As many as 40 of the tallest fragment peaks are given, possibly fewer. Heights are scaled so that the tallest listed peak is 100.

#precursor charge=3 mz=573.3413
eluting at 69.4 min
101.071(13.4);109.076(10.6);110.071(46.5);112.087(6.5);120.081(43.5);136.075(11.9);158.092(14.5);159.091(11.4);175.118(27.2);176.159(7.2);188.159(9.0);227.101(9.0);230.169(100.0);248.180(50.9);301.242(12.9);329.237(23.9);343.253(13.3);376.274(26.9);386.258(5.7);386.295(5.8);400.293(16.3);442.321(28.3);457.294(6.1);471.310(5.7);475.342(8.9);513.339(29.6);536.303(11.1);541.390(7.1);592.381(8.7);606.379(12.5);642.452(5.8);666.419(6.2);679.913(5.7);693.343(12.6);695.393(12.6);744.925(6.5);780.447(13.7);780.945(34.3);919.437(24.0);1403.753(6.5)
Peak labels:
* 175.118 = y1 +R
* 693.343 = y5
* 919.437 = y7 +PE
* 695.393 = y9^2 +LK[TMT6plex]
* 329.237 = b1 +[TMT6plex]-V
* 442.321 = b2 +L
* 400.293 = b3^2 +K[TMT6plex]
* 513.339 = b5^2 +PE
* 606.379 = b6^2 +W
* 679.913 = b7^2 +F
* 158.092 = y1-NH3
* 301.242 = a1
* 101.071 = imm. Q
* 112.087 = imm. R-NH3
* 120.081 = imm. F
* 159.091 = imm. W
* 230.169 = tag ion
Best candidate: [TMT6plex]-VLK[TMT6plex]PEWFQGR
Probability correct: 99%
Mods: a TMT 6/10/11-plex tag on the N-terminus and a TMT 6/10/11-plex tag on K3
Protein's organism: Mus musculus
Order not fixed by the main ion series: P4-E5, Q8-G9

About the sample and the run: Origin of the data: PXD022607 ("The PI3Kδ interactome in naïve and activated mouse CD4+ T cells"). Material from Mus musculus was analysed. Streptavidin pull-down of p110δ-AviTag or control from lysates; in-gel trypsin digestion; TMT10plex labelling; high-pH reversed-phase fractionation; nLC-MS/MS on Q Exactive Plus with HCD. The sample: material: CD4+ T cell blasts; extract: streptavidin affinity purification; mixed: p110δ-AviTag vs control pull-down, unstimulated vs TCR-stimulated. The enzyme used for digestion was trypsin. Tandem mass spectra were obtained on Q Exactive Plus by means of HCD fragmentation.